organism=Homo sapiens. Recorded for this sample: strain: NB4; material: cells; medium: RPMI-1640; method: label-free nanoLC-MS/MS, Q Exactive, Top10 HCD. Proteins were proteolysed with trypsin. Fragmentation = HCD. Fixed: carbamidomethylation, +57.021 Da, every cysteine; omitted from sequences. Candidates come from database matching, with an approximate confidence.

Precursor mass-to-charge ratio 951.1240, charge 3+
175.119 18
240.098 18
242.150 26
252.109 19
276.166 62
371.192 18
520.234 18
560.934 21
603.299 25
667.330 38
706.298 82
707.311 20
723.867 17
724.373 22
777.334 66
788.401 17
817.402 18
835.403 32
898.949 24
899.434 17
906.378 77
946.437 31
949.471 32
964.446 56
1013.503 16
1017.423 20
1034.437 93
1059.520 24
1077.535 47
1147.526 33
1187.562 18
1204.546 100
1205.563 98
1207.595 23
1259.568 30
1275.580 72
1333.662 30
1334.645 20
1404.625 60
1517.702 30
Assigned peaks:
- 175.119: y1
- 276.166: y2
- 520.234: y4
- 706.298: y6
- 777.334: y7
- 906.378: y8
- 1034.437: y9
- 1147.526: y10
- 1204.546: y11
- 1275.580: y12
- 1404.625: y13
- 1517.702: y14
- 835.403: b8
- 964.446: b9
- 1077.535: b10
- 603.299: b11^2
- 1333.662: b12
- 667.330: b12^2
- 723.867: b13^2
- 788.401: b14^2
- 252.109: y4-NH3^2
- 1017.423: y9-NH3
- 240.098: b2-H2O
- 817.402: b8-H2O
- 946.437: b9-H2O
- 1059.520: b10-H2O
- 1187.562: b11-H2O
- 242.150: internal-LQ
- 371.192: internal-ELQ
- 724.373: b13^2 M+1
Sequence: EQVHQGGVELQQLEAGLQEAGEEDTR at M+1, probability 90%
Modified residues: none
Source protein: Kinetochore protein Spc24 (SPC24, Q8NBT2)
Protein positions: 71-96
Organism: Homo sapiens
Measured neutral mass: 2850.350 Da (M+1 peak)
Order taken from the database: E1-V8, G21-E22, E23-D24